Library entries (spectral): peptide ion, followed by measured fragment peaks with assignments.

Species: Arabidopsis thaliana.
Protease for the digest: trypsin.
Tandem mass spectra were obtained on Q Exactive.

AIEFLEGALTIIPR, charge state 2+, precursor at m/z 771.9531
314.17	31	b3
385.24	14	?
390.20	10	?
461.25	16	b4
498.34	8	y4
546.34	7	?
591.31	6	?
599.39	25	y5
712.47	11	y6
740.91	19	?
749.91	76	?
783.51	11	y7
840.54	88	y8
969.58	100	y9
1082.66	55	y10
1229.73	52	y11
1358.78	35	y12
Certainty: 0.99